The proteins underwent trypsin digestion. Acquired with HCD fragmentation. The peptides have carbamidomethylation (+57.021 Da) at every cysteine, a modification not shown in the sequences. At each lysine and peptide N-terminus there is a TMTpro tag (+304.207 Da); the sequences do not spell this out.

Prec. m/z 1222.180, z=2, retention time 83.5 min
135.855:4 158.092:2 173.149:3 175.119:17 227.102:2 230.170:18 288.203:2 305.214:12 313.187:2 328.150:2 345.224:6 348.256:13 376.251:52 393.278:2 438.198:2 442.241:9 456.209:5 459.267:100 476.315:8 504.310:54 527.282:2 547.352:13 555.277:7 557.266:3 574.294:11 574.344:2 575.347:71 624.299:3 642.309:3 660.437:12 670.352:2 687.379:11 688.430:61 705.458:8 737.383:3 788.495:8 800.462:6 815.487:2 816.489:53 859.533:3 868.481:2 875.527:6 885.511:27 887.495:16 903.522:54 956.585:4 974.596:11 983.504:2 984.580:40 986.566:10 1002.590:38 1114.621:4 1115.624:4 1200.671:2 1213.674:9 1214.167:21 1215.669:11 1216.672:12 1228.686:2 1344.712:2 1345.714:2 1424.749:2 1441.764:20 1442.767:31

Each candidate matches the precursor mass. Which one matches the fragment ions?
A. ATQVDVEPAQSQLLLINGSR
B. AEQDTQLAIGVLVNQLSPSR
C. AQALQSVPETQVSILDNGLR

C = AQALQSVPETQVSILDNGLR. b and y ion matches: 4 for A, 3 for B and 21 for C.

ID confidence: 99%
Assigned peaks:
459.267,y(4)
575.347,b(3)
688.430,b(4)
504.310,b(2)
903.522,b(6)
816.489,b(5)
376.251,b(1)
984.580,b(7)-H2O
1002.590,b(7)
1442.767,y(13) isotope
885.511,b(6)-H2O
1214.167,precursor-NH3 2+ isotope
1441.764,y(13)
175.119,y(1)
887.495,y(8)
348.256,a(1)
547.352,a(3)
660.437,a(4)
1216.672,y(11) isotope
305.214,intact tag
974.596,a(7)
1215.669,y(11)
574.294,y(5)
687.379,y(6)
986.566,y(9)
1213.674,precursor-NH3 2+
442.241,y(4)-NH3
788.495,a(5)
476.315,a(2)
555.277,int. PETQV
875.527,a(6)
345.224,y(3)
800.462,y(7)
456.209,int. PETQ
1115.624,y(10) isotope
1114.621,y(10)
557.266,y(5)-NH3
642.309,int. PETQVS
158.092,y(1)-NH3
1424.749,y(13)-NH3
1228.686,b(9)
328.150,int. PET
313.187,int. QAL
227.102,int. PE
670.352,y(6)-NH3
1345.714,y(12) isotope
1344.712,y(12)
288.203,y(2)